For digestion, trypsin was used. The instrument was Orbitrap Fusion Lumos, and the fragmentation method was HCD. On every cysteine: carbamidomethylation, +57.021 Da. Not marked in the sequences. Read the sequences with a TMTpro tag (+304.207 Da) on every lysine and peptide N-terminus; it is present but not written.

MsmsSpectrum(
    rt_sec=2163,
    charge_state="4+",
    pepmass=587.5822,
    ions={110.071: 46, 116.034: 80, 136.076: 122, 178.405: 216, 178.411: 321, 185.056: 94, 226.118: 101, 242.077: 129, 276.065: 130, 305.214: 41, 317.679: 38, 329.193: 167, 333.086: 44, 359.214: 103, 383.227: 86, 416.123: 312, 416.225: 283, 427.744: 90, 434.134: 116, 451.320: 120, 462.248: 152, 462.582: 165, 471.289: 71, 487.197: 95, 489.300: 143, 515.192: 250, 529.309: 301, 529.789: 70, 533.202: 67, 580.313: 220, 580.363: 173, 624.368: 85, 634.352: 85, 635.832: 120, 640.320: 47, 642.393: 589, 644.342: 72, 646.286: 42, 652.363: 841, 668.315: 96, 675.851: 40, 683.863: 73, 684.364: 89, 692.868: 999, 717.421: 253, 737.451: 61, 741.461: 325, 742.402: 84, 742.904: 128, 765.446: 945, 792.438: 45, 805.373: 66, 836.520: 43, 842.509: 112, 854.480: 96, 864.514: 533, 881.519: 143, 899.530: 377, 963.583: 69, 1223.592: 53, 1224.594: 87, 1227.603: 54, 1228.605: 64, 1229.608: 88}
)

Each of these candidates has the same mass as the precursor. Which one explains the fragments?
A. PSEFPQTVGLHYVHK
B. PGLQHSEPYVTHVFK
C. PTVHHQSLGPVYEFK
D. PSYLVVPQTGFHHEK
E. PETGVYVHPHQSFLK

Best fit: D
Number of matched b and y ions: 2 for A, 1 for B, 1 for C, 17 for D and 1 for E.

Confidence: confident
Matched peaks: y1 +K (451.320) | y2 +E (580.363) | y3 +H (717.421) | y3²⁺ (359.214) | y4 +H (854.480) | y4²⁺ (427.744) | y6²⁺ +GF (529.789) | y7²⁺ +T (580.313) | y8²⁺ +Q (644.342) | y9²⁺ +P (692.868) | y9³⁺ (462.248) | y10²⁺ +V (742.402) | b2 +PS (489.300) | b3 +Y (652.363) | b4 +L (765.446) | b5 +V (864.514) | b6 +V (963.583) | y8-NH3²⁺ (635.832) | y9-H2O²⁺ (683.863) | b2-H2O (471.289) | b3-H2O (634.352) | a3 (624.368) | a4 (737.451) | a5 (836.520) | internal PQ (226.118) | internal PQTGFH (668.315) | H immonium (110.071) | Y immonium (136.076) | whole tag (305.214) | y9³⁺ 13C (462.582) | y9-H2O²⁺ 13C (684.364) | y10²⁺ 13C (742.904)